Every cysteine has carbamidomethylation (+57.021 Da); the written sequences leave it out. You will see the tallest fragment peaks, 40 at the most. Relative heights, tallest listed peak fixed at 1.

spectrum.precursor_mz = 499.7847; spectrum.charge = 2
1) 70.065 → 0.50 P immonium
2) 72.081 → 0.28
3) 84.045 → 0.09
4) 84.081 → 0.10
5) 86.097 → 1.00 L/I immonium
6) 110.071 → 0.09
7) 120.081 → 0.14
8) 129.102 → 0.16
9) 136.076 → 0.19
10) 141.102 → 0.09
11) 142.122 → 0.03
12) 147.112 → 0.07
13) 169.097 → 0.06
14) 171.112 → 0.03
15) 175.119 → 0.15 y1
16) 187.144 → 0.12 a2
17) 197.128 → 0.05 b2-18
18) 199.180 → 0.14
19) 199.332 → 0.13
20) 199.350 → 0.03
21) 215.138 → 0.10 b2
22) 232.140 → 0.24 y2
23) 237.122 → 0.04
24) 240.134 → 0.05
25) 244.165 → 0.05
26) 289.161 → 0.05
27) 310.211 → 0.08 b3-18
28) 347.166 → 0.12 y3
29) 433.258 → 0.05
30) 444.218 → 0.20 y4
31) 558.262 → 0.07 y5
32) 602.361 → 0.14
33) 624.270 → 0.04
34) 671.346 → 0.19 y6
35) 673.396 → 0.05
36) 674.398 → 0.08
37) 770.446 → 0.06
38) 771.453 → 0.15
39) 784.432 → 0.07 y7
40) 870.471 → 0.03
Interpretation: LTILNPN(deam)GR, probability 0.99
Mods: deamidation on N7
Elemental formula: C43H75N13O14
Theoretical neutral mass: 997.5556 Da
Mass error: -0.8 ppm
Share of listed intensity explained: 54%
Cleavages seen: 7 of 8
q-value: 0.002
Source protein: ATP citrate synthase (A0A5K4FAY3)
Location: 314-322
Neutral mass: 997.555 Da
Order not fixed by the main ion series: L1-T2

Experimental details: Sample species: Schistosoma mansoni. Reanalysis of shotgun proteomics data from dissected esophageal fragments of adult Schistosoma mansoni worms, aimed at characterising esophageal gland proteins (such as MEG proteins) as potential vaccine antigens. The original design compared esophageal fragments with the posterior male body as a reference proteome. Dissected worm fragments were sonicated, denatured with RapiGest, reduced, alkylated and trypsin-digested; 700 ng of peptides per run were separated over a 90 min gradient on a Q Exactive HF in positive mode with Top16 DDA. The sample: material: esophageal fragment of adult worm; time: adult, 45 days after mouse infection. The digesting enzyme was trypsin. Instrument for these spectra: Q Exactive HF.